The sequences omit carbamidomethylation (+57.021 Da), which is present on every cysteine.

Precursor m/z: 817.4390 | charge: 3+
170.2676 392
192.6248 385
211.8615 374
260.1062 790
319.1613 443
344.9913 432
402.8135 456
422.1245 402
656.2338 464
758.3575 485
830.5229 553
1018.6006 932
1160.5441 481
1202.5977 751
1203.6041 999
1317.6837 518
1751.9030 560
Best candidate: AGMIADAGALAASGFQSTSGLLSLLK
ID confidence: toss-up
Neutral mass: 2449.295 Da
Fragment matches:
  830.5229 y8
  1018.6006 y10
  260.1062 b3
  758.3575 b9

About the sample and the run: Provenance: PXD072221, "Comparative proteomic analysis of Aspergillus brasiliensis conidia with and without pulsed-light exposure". The specimen is from Aspergillus brasiliensis CBS 101740. Proteins briefly migrated in SDS-PAGE, excised as a single band, cysteines alkylated, trypsin digested; label-free LC-MS/MS on a Q Exactive HF. Sample details: strain: CBS 101740; material: conidia; treatment: untreated control; dose: 0 J/cm2. Peptides were produced with trypsin as the protease. The data come from Q Exactive HF.